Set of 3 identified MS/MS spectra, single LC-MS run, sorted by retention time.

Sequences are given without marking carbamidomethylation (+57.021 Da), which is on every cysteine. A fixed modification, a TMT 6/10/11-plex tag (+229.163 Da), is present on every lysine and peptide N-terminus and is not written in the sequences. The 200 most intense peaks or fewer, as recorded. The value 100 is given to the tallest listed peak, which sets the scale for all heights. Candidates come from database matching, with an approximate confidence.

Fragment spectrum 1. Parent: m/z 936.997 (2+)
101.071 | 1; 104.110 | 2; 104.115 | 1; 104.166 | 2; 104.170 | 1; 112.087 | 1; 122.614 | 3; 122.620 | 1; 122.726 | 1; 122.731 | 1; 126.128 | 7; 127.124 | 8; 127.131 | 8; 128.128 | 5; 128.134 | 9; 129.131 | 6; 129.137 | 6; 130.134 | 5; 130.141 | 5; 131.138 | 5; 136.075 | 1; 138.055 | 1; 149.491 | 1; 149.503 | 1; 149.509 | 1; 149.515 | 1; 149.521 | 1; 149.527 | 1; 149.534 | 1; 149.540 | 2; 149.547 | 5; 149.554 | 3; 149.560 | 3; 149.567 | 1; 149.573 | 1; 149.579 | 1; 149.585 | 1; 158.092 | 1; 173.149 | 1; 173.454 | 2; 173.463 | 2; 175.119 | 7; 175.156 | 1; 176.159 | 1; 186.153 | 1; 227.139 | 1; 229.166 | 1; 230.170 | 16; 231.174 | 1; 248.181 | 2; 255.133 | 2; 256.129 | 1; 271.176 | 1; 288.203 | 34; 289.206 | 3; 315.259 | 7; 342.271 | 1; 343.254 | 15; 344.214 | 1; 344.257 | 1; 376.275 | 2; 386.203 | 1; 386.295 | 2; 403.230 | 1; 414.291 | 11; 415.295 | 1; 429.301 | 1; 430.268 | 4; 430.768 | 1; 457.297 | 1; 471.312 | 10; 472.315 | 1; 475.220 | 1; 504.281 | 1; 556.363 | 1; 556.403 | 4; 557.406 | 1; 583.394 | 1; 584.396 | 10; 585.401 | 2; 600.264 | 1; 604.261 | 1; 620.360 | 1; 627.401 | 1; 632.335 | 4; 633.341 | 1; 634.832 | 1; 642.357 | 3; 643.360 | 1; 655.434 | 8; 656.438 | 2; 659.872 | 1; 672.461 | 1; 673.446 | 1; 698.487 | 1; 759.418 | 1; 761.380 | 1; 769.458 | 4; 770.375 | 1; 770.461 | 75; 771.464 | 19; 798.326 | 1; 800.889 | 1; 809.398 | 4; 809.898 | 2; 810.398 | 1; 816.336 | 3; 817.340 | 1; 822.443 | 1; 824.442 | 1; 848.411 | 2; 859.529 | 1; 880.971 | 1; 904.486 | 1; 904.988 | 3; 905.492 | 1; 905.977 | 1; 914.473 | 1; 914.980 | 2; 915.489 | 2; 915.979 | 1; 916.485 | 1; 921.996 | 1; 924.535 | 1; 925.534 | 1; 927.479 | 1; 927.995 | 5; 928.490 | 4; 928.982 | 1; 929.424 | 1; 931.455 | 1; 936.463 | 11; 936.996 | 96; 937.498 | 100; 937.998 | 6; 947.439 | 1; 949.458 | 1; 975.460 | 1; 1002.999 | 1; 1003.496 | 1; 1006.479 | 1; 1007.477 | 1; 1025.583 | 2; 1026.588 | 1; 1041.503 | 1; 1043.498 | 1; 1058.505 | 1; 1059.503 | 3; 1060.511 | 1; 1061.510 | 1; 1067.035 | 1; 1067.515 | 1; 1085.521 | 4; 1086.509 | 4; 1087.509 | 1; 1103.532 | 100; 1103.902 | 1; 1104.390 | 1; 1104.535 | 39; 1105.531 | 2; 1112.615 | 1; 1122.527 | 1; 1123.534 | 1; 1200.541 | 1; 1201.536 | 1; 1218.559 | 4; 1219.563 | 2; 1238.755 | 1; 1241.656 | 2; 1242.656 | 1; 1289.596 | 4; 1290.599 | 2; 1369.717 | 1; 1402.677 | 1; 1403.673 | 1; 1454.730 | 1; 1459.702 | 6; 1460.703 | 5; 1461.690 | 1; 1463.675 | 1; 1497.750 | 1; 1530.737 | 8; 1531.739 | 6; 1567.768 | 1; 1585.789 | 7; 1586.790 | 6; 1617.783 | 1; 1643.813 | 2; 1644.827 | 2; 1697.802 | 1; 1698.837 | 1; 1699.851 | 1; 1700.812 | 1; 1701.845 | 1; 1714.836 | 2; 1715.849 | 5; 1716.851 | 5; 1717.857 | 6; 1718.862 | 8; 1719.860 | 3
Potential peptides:
  LAGLADPGTSEQTDLR, probability 99%
Bonds covered: 15 of 15
Protein's organism: Homo sapiens
Residues the ladder does not order: none
Peak annotations: 175.12 -> y1 +R | 288.20 -> y2 +L | 403.23 -> y3 +D | 504.28 -> y4 +T | 632.34 -> y5 +Q | 761.38 -> y6 +E | 848.41 -> y7 +S | 949.46 -> y8 +T | 1006.48 -> y9 +G | 1103.53 -> y10 +P | 1218.56 -> y11 +D | 1289.60 -> y12 +A | 1402.68 -> y13 +L | 1459.70 -> y14 +G | 1530.74 -> y15 +A | 343.25 -> b1 +L | 414.29 -> b2 +A | 471.31 -> b3 +G | 584.40 -> b4 +L | 655.43 -> b5 +A | 770.46 -> b6 +D | 924.54 -> b8 +PG | 1025.58 -> b9 +T | 1112.62 -> b10 +S | 1241.66 -> b11 +E | 1369.72 -> b12 +Q | 1585.79 -> b14 +TD | 158.09 -> y1-NH3 | 271.18 -> y2-NH3 | 386.20 -> y3-NH3 | 931.46 -> y8-H2O | 1085.52 -> y10-H2O | 1086.51 -> y10-NH3 | 1200.54 -> y11-H2O | 1201.54 -> y11-NH3 | 1567.77 -> b14-H2O | 315.26 -> a1 | 386.30 -> a2 | 556.40 -> a4 | 928.00 -> parent-H2O^2 | 937.00 -> parent^2 | 256.13 -> PGT internal | 600.26 -> PGTSEQ internal | 101.07 -> imm Q | 112.09 -> imm R-NH3 | 230.17 -> intact tag | 126.13 -> tag reporter | 127.12 -> tag reporter | 127.13 -> tag reporter | 128.13 -> tag reporter | 128.13 -> tag reporter | 129.13 -> tag reporter | 129.14 -> tag reporter | 130.13 -> tag reporter | 130.14 -> tag reporter | 131.14 -> tag reporter | 231.17 -> intact tag M+1 | 289.21 -> y2 M+1 | 344.26 -> b1 M+1 | 415.30 -> b2 M+1 | 472.32 -> b3 M+1 | 557.41 -> a4 M+1 | 585.40 -> b4 M+1 | 633.34 -> y5 M+1 | 656.44 -> b5 M+1 | 771.46 -> b6 M+1 | 925.53 -> b8 M+1 | 928.49 -> parent-H2O^2 M+1 | 937.50 -> parent^2 M+1 | 938.00 -> parent^2 M+2 | 1007.48 -> y9 M+1 | 1026.59 -> b9 M+1 | 1087.51 -> y10-NH3 M+1 | 1104.54 -> y10 M+1 | 1105.53 -> y10 M+2 | 1219.56 -> y11 M+1 | 1242.66 -> b11 M+1 | 1290.60 -> y12 M+1 | 1403.67 -> y13 M+1 | 1460.70 -> y14 M+1 | 1531.74 -> y15 M+1 | 1586.79 -> b14 M+1

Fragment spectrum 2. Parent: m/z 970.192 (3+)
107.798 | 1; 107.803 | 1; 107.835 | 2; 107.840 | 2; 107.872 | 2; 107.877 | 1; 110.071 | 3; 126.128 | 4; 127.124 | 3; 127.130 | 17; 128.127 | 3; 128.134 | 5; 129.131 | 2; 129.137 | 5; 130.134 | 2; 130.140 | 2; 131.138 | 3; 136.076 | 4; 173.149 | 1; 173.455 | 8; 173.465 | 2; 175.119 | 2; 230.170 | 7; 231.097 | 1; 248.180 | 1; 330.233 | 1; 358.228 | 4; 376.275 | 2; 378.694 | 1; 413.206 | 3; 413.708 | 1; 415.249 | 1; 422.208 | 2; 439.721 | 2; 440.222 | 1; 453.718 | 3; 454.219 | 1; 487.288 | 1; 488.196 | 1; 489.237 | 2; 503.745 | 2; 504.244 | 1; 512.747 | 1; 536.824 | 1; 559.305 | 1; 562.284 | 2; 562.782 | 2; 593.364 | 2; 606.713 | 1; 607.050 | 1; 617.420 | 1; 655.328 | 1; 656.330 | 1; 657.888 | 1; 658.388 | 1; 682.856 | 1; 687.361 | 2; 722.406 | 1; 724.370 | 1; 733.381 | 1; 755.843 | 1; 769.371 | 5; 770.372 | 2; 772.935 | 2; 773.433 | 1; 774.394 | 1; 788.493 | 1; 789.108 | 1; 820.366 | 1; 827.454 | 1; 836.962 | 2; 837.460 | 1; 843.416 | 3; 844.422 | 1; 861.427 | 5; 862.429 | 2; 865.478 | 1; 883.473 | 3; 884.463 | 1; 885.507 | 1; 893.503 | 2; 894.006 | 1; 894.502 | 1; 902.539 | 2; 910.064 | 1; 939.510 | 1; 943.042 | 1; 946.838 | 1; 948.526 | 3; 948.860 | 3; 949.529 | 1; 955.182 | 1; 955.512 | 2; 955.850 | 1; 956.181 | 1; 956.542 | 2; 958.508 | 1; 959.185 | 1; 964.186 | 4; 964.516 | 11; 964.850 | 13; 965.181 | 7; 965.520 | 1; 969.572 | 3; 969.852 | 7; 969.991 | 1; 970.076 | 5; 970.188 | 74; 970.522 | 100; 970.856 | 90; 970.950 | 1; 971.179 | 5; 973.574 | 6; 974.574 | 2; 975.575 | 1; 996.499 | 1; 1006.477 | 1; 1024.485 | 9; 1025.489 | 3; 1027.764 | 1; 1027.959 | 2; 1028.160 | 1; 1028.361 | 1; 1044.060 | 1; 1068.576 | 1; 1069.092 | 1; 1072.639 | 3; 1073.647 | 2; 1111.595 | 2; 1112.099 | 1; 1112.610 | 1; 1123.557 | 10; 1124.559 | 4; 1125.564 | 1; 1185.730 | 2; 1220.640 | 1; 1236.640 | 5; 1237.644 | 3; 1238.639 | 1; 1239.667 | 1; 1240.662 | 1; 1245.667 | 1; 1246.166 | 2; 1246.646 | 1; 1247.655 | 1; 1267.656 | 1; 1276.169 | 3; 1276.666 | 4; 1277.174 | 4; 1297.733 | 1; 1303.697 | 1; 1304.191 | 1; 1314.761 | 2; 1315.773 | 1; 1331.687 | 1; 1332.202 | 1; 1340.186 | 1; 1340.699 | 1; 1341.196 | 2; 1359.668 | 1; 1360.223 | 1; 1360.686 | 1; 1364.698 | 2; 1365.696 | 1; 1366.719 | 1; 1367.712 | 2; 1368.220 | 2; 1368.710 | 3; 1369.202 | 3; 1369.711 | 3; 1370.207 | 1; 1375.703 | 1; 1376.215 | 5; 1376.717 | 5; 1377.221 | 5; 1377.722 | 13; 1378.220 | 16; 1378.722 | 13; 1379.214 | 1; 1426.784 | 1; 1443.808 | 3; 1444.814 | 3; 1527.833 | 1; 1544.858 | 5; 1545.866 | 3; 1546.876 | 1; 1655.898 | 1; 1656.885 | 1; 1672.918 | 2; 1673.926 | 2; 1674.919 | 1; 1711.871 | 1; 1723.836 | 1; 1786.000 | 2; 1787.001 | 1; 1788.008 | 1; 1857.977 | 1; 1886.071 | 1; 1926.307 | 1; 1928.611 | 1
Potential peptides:
  QGGSQSSYVLQTEELVANKQQR, probability 99%
Bonds covered: 20 of 21
Protein's organism: Homo sapiens
Residues the ladder does not order: G3-S4
Peak annotations: 175.12 -> y1 +R | 788.49 -> y4 +KQQ | 902.54 -> y5 +N | 973.57 -> y6 +A | 487.29 -> y6^2 | 1072.64 -> y7 +V | 536.82 -> y7^2 | 1185.73 -> y8 +L | 593.36 -> y8^2 | 1314.76 -> y9 +E | 657.89 -> y9^2 | 1443.81 -> y10 +E | 722.41 -> y10^2 | 1544.86 -> y11 +T | 772.94 -> y11^2 | 1672.92 -> y12 +Q | 836.96 -> y12^2 | 1786.00 -> y13 +L | 893.50 -> y13^2 | 943.04 -> y14^2 +V | 1111.60 -> y17^2 +SSY | 1247.66 -> y20^2 +GSQ | 1276.17 -> y21^2 +G | 358.23 -> b1 +Q | 415.25 -> b2 +G | 559.31 -> b4 +GS | 687.36 -> b5 +Q | 774.39 -> b6 +S | 861.43 -> b7 +S | 1024.49 -> b8 +Y | 1123.56 -> b9 +V | 1236.64 -> b10 +L | 1364.70 -> b11 +Q | 1723.84 -> b14 +TEE | 1239.67 -> b19^2 | 1303.70 -> b20^2 +Q | 1367.71 -> b21^2 +Q | 885.51 -> y5-NH3 | 956.54 -> y6-NH3 | 1297.73 -> y9-NH3 | 1426.78 -> y10-NH3 | 1527.83 -> y11-NH3 | 1655.90 -> y12-NH3 | 1267.66 -> y21-NH3^2 | 843.42 -> b7-H2O | 1006.48 -> b8-H2O | 330.23 -> a1 | 996.50 -> a8 | 964.19 -> parent-H2O^3 | 964.52 -> parent-NH3^3 | 970.19 -> parent^3 | 231.10 -> TE internal | 488.20 -> QTEE internal | 136.08 -> imm Y | 230.17 -> intact tag | 126.13 -> tag reporter | 127.12 -> tag reporter | 127.13 -> tag reporter | 128.13 -> tag reporter | 128.13 -> tag reporter | 129.13 -> tag reporter | 129.14 -> tag reporter | 130.13 -> tag reporter | 130.14 -> tag reporter | 131.14 -> tag reporter | 658.39 -> y9^2 M+1 | 773.43 -> y11^2 M+1 | 837.46 -> y12^2 M+1 | 844.42 -> b7-H2O M+1 | 862.43 -> b7 M+1 | 894.01 -> y13^2 M+1 | 894.50 -> y13^2 M+2 | 964.85 -> parent-NH3^3 M+1 | 965.18 -> parent-NH3^3 M+2 | 965.52 -> parent-NH3^3 M+3 | 970.52 -> parent^3 M+1 | 970.86 -> parent^3 M+2 | 974.57 -> y6 M+1 | 975.58 -> y6 M+2 | 1025.49 -> b8 M+1 | 1073.65 -> y7 M+1 | 1112.10 -> y17^2 M+1 | 1112.61 -> y17^2 M+2 | 1124.56 -> b9 M+1 | 1125.56 -> b9 M+2 | 1237.64 -> b10 M+1 | 1238.64 -> b10 M+2 | 1276.67 -> y21^2 M+1 | 1277.17 -> y21^2 M+2 | 1304.19 -> b20^2 M+1 | 1315.77 -> y9 M+1 | 1365.70 -> b11 M+1 | 1368.22 -> b21^2 M+1 | 1368.71 -> b21^2 M+2 | 1369.20 -> b21^2 M+3 | 1444.81 -> y10 M+1 | 1545.87 -> y11 M+1 | 1546.88 -> y11 M+2 | 1673.93 -> y12 M+1 | 1674.92 -> y12 M+2 | 1787.00 -> y13 M+1 | 1788.01 -> y13 M+2

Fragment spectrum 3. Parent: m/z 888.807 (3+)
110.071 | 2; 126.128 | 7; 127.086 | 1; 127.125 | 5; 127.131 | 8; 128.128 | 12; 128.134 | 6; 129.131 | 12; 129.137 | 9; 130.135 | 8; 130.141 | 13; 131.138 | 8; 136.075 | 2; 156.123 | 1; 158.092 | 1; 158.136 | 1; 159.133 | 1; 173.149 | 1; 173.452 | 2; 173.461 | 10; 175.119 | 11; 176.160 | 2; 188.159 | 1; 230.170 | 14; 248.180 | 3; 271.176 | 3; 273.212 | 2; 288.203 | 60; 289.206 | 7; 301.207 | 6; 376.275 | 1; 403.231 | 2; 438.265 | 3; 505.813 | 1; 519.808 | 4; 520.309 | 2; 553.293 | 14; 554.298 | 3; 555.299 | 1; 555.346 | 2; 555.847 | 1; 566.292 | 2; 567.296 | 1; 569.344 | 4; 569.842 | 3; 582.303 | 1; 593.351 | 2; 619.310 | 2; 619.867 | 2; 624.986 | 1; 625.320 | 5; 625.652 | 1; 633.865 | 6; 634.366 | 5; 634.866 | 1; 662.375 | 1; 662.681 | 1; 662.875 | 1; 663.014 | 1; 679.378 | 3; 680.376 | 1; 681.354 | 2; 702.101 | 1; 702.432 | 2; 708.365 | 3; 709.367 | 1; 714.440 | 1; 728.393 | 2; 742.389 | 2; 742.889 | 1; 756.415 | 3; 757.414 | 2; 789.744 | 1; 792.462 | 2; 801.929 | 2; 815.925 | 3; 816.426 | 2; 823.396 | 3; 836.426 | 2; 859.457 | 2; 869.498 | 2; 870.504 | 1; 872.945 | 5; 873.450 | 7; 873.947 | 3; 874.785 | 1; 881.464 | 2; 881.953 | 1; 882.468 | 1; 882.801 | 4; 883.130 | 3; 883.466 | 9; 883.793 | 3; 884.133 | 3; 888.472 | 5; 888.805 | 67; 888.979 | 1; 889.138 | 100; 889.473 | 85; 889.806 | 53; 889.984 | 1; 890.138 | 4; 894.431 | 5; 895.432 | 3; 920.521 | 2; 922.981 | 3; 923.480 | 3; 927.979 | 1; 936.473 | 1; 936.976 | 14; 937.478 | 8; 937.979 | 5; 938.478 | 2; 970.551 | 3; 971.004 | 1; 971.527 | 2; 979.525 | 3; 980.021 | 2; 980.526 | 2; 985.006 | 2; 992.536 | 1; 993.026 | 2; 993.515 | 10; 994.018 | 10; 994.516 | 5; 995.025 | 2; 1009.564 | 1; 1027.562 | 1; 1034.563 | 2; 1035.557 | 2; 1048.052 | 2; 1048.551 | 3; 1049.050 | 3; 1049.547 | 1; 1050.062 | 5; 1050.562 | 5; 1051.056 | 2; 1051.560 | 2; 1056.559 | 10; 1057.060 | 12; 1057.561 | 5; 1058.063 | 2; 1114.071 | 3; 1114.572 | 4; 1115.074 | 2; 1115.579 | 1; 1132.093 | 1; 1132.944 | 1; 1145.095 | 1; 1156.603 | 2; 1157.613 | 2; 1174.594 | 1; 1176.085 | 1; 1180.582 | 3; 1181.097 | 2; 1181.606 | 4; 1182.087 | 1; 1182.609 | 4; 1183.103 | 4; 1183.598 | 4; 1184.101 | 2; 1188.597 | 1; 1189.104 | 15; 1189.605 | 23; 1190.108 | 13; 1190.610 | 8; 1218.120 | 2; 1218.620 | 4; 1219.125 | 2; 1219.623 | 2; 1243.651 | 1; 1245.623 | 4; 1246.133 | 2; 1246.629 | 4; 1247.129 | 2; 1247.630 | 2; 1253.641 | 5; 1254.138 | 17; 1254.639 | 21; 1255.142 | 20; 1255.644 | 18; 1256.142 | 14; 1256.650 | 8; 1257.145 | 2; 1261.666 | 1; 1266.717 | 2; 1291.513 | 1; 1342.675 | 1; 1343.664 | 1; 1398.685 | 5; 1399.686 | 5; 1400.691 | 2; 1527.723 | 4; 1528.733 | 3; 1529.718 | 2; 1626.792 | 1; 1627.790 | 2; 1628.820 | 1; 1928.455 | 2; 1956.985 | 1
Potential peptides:
  AHDQKVEGCFNQLLYDIR, probability 99%
Bonds covered: 17 of 17
Protein's organism: Homo sapiens
Residues the ladder does not order: none
Peak annotations: 175.12 -> y1 +R | 288.20 -> y2 +I | 403.23 -> y3 +D | 566.29 -> y4 +Y | 679.38 -> y5 +L | 792.46 -> y6 +L | 920.52 -> y7 +Q | 1034.56 -> y8 +N | 1398.69 -> y11 +GCF | 1527.72 -> y12 +E | 1626.79 -> y13 +V | 992.54 -> y14^2 +K | 1056.56 -> y15^2 +Q | 1114.07 -> y16^2 +D | 301.21 -> b1 +A | 438.27 -> b2 +H | 553.29 -> b3 +D | 681.35 -> b4 +Q | 519.81 -> b5^2 +K | 569.34 -> b6^2 +V | 1266.72 -> b7 +E | 633.87 -> b7^2 | 662.38 -> b8^2 +G | 742.39 -> b9^2 +C | 815.93 -> b10^2 +F | 872.95 -> b11^2 +N | 936.98 -> b12^2 +Q | 993.52 -> b13^2 +L | 1050.06 -> b14^2 +L | 1189.10 -> b16^2 +YD | 158.09 -> y1-NH3 | 271.18 -> y2-NH3 | 1048.05 -> y15-NH3^2 | 927.98 -> b12-H2O^2 | 985.01 -> b13-NH3^2 | 1180.58 -> b16-NH3^2 | 273.21 -> a1 | 882.80 -> parent-H2O^3 | 888.81 -> parent^3 | 714.44 -> QKVE internal | 110.07 -> imm H | 136.08 -> imm Y | 230.17 -> intact tag | 126.13 -> tag reporter | 127.13 -> tag reporter | 127.13 -> tag reporter | 128.13 -> tag reporter | 128.13 -> tag reporter | 129.13 -> tag reporter | 129.14 -> tag reporter | 130.14 -> tag reporter | 130.14 -> tag reporter | 131.14 -> tag reporter | 289.21 -> y2 M+1 | 520.31 -> b5^2 M+1 | 554.30 -> b3 M+1 | 555.30 -> b3 M+2 | 567.30 -> y4 M+1 | 569.84 -> b6^2 M+1 | 634.37 -> b7^2 M+1 | 634.87 -> b7^2 M+2 | 662.88 -> b8^2 M+1 | 680.38 -> y5 M+1 | 742.89 -> b9^2 M+1 | 816.43 -> b10^2 M+1 | 873.45 -> b11^2 M+1 | 873.95 -> b11^2 M+2 | 883.13 -> parent-H2O^3 M+1 | 889.14 -> parent^3 M+1 | 889.47 -> parent^3 M+2 | 889.81 -> parent^3 M+3 | 937.48 -> b12^2 M+1 | 937.98 -> b12^2 M+2 | 938.48 -> b12^2 M+3 | 994.02 -> b13^2 M+1 | 994.52 -> b13^2 M+2 | 995.03 -> b13^2 M+3 | 1048.55 -> y15-NH3^2 M+1 | 1049.05 -> y15-NH3^2 M+2 | 1049.55 -> y15-NH3^2 M+3 | 1050.56 -> b14^2 M+1 | 1051.06 -> b14^2 M+2 | 1051.56 -> b14^2 M+3 | 1057.06 -> y15^2 M+1 | 1057.56 -> y15^2 M+2 | 1058.06 -> y15^2 M+3 | 1114.57 -> y16^2 M+1 | 1115.07 -> y16^2 M+2 | 1115.58 -> y16^2 M+3 | 1189.61 -> b16^2 M+1 | 1190.11 -> b16^2 M+2 | 1190.61 -> b16^2 M+3 | 1399.69 -> y11 M+1 | 1400.69 -> y11 M+2 | 1528.73 -> y12 M+1 | 1627.79 -> y13 M+1

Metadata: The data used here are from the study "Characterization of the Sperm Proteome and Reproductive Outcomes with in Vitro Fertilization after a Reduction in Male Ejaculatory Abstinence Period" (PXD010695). Species: Homo sapiens. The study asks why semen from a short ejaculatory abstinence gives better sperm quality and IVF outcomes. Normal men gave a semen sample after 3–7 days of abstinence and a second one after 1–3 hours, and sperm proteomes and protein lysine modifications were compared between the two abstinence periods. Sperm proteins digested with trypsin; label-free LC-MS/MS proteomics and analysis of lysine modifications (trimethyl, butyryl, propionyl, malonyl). Recorded for this sample: material: sperm from semen; clinical group: normal. Proteins were digested with trypsin. Setup: Orbitrap Fusion, HCD.